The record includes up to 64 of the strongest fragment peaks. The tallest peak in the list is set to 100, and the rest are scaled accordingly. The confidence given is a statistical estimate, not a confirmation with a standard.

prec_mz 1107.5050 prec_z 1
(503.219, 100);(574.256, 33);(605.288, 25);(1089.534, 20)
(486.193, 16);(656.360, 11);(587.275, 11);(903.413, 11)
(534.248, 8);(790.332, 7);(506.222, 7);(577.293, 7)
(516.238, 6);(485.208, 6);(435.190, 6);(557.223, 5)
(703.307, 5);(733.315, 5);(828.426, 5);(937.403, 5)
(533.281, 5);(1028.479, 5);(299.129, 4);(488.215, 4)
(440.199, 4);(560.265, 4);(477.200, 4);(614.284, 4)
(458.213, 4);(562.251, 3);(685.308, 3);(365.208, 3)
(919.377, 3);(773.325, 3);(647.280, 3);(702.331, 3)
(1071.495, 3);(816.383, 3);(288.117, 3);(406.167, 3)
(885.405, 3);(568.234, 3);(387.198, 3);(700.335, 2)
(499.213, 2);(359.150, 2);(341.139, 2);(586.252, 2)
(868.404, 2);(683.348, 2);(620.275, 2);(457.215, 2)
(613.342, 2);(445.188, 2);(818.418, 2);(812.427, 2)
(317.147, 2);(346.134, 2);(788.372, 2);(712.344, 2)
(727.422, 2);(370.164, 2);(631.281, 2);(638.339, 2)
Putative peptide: AVFSEAPNSW, 0.99
Chemical formula: C51H70N12O16; Precursor error: -5.0 ppm; Intensity explained: 61%; From protein: Schlafen family member 11 (SLFN11, Q7Z7L1); Location: 323-332; Taxon: Homo sapiens
Assignments: 288.117 -> int SEA, 299.129 -> int PNS, 370.164 -> int APNS, 406.167 -> y3+, 435.190 -> int FSEA, 485.208 -> y4-H2O+, 503.219 -> y4+, 516.238 -> b5-H2O+, 534.248 -> b5+, 557.223 -> y5-NH3+, 574.256 -> y5+, 577.293 -> a6+, 587.275 -> b6-H2O+, 605.288 -> b6+, 702.331 -> b7+, 703.307 -> y6+, 790.332 -> y7+, 816.383 -> b8+, 885.405 -> b9-H2O+, 903.413 -> b9+, 919.377 -> y8-H2O+, 937.403 -> y8+

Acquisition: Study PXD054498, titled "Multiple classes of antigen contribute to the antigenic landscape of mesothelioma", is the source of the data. The biological material was derived from Homo sapiens. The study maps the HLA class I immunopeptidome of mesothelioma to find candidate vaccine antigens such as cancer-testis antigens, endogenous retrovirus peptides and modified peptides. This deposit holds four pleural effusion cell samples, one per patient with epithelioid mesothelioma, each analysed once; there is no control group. The sample: material: pleural effusion cells; clinical group: epithelioid malignant pleural mesothelioma; extract: HLA class I peptides (W6/32 immunoprecipitation). No digest: the peptides were measured without adding a protease. Instrument | Bruker Daltonics timsTOF series.